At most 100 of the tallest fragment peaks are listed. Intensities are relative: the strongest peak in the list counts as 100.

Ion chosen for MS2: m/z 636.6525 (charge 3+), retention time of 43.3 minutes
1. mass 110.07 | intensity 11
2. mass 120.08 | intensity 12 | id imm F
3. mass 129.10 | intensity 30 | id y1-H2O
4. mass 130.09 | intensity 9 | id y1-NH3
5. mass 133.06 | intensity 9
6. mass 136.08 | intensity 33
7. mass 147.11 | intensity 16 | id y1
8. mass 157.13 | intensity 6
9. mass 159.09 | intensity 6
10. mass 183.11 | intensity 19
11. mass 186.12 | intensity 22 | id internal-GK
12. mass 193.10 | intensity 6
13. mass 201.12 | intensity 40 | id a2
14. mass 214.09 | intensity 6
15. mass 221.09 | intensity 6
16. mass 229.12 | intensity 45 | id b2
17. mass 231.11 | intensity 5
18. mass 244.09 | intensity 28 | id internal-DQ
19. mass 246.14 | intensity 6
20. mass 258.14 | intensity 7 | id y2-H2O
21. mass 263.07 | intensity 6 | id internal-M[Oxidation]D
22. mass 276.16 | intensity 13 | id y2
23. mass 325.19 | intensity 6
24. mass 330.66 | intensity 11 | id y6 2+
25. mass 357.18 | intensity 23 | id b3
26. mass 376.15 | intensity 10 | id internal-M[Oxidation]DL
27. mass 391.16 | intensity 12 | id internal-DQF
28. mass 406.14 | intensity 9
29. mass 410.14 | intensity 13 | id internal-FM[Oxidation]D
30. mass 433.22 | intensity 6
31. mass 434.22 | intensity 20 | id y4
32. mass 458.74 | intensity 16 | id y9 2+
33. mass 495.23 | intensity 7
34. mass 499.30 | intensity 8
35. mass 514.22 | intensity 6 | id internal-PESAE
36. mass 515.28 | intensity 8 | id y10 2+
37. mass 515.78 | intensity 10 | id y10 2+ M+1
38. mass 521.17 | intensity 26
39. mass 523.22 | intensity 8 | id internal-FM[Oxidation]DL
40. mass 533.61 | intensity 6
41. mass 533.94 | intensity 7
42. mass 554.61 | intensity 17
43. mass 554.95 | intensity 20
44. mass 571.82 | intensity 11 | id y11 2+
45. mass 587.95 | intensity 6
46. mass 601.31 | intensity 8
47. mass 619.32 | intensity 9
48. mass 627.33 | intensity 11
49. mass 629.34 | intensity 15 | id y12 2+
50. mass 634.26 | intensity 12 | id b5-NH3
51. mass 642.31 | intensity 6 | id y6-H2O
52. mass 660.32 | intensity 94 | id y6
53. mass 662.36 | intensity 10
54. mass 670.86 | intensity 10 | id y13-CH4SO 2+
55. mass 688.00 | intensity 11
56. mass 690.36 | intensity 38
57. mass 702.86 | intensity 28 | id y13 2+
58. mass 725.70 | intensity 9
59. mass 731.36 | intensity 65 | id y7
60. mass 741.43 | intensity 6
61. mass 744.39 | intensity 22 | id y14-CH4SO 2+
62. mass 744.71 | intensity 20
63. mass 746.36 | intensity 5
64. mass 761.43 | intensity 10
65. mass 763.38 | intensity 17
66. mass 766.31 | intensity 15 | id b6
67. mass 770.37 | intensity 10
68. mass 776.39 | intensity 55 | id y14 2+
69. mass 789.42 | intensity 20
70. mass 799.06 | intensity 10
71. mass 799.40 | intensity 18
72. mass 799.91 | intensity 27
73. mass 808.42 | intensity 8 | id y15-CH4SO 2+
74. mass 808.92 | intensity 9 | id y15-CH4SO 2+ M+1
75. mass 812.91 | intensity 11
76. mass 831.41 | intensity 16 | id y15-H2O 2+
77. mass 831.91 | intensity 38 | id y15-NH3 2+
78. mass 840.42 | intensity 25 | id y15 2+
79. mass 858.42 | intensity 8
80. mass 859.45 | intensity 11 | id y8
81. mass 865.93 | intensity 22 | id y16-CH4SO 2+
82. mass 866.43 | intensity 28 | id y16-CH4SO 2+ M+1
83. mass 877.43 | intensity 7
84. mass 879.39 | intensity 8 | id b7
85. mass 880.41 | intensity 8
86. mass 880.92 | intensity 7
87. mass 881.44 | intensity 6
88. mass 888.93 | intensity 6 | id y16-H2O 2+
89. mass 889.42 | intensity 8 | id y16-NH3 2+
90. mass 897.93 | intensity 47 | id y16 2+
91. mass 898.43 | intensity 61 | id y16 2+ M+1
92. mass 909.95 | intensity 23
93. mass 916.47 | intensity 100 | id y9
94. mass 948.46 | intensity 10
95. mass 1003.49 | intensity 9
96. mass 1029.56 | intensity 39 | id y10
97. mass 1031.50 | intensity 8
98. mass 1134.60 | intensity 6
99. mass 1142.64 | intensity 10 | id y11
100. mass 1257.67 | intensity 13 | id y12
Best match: LDQFM[Oxidation]DLIGKAPESAEK (confident, 99%)
Formula: C83H134N20O29S; Precursor error: +0.5 ppm; Observed mass: 1906.936 Da; Stretches of unproven order: P12-E13, S14-A15

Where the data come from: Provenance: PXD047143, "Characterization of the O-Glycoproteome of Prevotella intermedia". Biological source: Prevotella intermedia ATCC 25611 = DSM 20706. The sample: strain: ATCC 25611. Proteins were subjected to digestion with trypsin. The instrument used was Orbitrap Fusion Lumos.